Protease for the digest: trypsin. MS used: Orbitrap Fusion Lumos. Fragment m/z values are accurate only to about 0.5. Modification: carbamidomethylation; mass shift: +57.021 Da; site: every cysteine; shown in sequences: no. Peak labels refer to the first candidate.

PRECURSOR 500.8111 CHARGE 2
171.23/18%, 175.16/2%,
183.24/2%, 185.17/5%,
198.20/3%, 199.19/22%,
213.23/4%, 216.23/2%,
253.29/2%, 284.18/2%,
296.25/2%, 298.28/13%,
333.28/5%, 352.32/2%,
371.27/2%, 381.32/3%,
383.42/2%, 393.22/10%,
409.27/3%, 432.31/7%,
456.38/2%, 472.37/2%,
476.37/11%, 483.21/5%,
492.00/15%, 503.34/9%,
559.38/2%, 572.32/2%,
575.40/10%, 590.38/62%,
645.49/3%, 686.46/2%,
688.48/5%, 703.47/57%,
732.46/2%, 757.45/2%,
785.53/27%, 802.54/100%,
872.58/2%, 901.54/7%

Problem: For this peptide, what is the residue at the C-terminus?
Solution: Arginine, R.

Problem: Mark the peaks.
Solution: 175.16 (y1), 333.28 (y3), 432.31 (y4), 503.34 (y5), 590.38 (y6), 703.47 (y7), 802.54 (y8), 901.54 (y9), 199.19 (b2), 298.28 (b3), 572.32 (y6-H2O), 686.46 (y7-NH3), 785.53 (y8-NH3), 171.23 (a2), 492.00 (precursor-H2O^2+)

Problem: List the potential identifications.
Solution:
#1 VVVISAVGTR - confident

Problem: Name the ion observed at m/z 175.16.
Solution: The annotation at m/z 175.16 is y1, which stands for the last residue (R), charge 1+.

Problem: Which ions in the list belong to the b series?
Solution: b2 and b3.

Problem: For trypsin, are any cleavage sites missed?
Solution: Missed sites: 0.

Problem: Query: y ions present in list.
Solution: y1, y3, y4, y5, y6, y7, y8 and y9.